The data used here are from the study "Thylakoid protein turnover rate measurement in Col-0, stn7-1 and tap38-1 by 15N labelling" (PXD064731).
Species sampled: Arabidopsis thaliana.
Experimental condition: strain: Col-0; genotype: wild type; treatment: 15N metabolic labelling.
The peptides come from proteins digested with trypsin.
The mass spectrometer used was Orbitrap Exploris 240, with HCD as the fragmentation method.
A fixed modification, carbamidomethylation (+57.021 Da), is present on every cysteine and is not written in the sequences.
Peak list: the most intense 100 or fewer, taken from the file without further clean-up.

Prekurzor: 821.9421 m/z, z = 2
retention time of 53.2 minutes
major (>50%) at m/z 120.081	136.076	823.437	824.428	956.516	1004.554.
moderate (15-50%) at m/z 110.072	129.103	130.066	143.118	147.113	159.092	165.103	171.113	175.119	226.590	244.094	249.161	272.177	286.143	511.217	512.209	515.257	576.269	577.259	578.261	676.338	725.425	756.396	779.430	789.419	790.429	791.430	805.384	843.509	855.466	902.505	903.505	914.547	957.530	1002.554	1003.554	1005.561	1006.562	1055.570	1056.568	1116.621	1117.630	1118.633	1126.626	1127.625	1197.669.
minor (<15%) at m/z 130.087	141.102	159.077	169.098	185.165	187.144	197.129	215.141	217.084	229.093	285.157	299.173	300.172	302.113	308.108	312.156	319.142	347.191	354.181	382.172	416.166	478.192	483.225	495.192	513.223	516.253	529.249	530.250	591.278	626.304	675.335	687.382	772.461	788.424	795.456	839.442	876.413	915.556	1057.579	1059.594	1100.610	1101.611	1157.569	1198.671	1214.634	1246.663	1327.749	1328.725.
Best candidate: IGNNEITILVNDAEK (0.90)
Modified residues: none; Chemical formula: C70H119N19O26; Calculated monoisotopic mass: 1641.8574 Da; Error: +7.5 ppm; Explained intensity: 13%; Backbone bonds with an ion: 8 of 14; Protein: ATP synthase epsilon chain, chloroplastic (atpE, P09468); Position in protein: 69-83; Taxon: Arabidopsis thaliana
Peak annotations: y1 (147.11) | y3 (347.19) | y5 (576.27) | y6 (675.34) | y7 (788.42) | y9 (1002.55) | b2 (171.11) | b3 (285.16) | b8 (855.47) | y1-H2O (129.10) | y1-NH3 (130.09) | y14-H2O++ (756.40) | b4-NH3 (382.17) | b5-NH3 (511.22) | a2 (143.12)